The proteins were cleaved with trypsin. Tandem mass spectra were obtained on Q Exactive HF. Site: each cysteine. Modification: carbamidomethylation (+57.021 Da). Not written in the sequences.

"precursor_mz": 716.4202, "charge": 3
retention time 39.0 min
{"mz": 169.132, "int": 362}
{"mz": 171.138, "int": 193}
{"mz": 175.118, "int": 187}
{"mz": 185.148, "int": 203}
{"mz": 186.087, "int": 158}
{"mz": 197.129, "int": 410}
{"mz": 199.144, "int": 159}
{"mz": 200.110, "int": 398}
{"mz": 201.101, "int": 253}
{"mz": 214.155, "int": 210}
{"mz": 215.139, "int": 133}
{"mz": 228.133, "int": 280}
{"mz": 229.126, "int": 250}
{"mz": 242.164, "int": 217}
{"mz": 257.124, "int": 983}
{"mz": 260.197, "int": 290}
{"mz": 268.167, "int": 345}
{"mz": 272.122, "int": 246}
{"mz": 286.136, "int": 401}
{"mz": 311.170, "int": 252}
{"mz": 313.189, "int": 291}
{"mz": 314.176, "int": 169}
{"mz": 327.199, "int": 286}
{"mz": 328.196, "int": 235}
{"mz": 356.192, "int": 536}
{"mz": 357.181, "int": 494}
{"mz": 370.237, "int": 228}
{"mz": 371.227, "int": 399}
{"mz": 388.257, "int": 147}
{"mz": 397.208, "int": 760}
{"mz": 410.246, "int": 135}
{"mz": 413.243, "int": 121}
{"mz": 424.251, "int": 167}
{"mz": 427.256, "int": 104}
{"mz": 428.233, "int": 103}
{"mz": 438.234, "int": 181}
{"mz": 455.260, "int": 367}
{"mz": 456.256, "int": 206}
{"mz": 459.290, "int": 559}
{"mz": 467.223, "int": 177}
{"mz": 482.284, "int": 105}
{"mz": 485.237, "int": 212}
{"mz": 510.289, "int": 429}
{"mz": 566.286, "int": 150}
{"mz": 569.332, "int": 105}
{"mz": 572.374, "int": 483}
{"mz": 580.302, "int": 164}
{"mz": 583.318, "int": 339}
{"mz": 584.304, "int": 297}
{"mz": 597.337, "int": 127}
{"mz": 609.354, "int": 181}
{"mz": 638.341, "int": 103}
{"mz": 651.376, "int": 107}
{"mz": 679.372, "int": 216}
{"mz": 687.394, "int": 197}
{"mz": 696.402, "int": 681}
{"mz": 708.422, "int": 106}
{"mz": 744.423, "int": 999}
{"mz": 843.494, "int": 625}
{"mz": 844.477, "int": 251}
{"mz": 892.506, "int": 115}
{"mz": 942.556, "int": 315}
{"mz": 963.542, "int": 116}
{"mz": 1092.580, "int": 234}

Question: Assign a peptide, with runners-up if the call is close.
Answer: AGQVVQIPVAEIVVGDIAQIK
Confidence: confident

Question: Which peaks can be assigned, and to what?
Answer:
- internal PV-CO, 169.13
- internal GQ, 186.09
- internal PV, 197.13
- internal VV, 199.14
- internal QV, 228.13
- a3, 229.13
- b3, 257.12
- y2, 260.20
- internal PVA, 268.17
- internal VGD, 272.12
- internal QVV, 327.20
- a4, 328.20
- b4, 356.19
- y3-NH3, 371.23
- y3, 388.26
- internal PVAE, 397.21
- y8-H2O²⁺, 413.24
- b5-NH3, 438.23
- b5, 455.26
- y4, 459.29
- internal PVAEI, 510.29
- b6-NH3, 566.29
- y5, 572.37
- b6, 583.32
- internal PVAEIV, 609.35
- b7-NH3, 679.37
- y6, 687.39
- b7, 696.40
- y7, 744.42
- y8, 843.49
- y9, 942.56